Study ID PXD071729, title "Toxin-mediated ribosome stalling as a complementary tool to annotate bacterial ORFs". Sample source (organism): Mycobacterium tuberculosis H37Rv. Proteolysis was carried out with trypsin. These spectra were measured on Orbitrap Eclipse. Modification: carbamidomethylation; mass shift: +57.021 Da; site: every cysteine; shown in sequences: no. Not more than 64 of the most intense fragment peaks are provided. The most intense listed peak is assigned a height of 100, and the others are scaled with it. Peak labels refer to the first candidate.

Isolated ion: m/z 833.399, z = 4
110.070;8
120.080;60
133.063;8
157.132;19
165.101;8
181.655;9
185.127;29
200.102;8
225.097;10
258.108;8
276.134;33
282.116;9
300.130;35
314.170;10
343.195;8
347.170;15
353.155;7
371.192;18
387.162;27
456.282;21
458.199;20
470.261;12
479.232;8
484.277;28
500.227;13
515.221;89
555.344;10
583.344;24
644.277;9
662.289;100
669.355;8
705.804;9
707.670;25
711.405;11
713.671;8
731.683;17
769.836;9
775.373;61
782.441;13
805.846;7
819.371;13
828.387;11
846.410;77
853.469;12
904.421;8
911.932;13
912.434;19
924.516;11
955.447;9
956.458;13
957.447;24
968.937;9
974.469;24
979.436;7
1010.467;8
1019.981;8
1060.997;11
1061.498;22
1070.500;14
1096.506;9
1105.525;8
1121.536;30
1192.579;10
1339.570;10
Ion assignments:
300.13 y3 +HGS
387.16 y4 +S
458.20 y5 +A
515.22 y6 +G
662.29 y7 +F
775.37 y8 +L
846.41 y9 +A
974.47 y10 +Q
1121.54 y11 +F
1192.58 y12 +A
185.13 b2 +LA
314.17 b3 +E
371.19 b4 +G
484.28 b5 +L
583.34 b6 +V
711.41 b7 +Q
782.44 b8 +A
853.47 b9 +A
924.52 b10 +A
911.93 b18²⁺
955.45 b19²⁺ +S
1105.53 b22²⁺ +QTA
644.28 y7-H2O
956.46 y10-H2O
957.45 y10-NH3
1010.47 b20-H2O²⁺
1061.00 b21-H2O²⁺
1061.50 b21-NH3²⁺
157.13 a2
343.20 a4
456.28 a5
200.10 int(QA)
225.10 int(SH)
258.11 int(AEG)
276.13 int(FQ)
347.17 int(AFQ)
353.16 int(GASH)
110.07 imm(H)
120.08 imm(F)
912.43 b18²⁺ 13C
Ranked matches:
  LAEGLVQAAALM(ox)EGHEADSQTAFQALFGASHGS	almost certain
Modifications: oxidation on M12
Monoisotopic mass: 3329.5623 Da
Cleavages seen: 21 of 32
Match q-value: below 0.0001
Protein match: ESAT-6-like protein EsxD (esxD, O05453)
Species: Mycobacterium tuberculosis
Order taken from the database: L1-A2, L11-D18, Q20-T21, H31-S33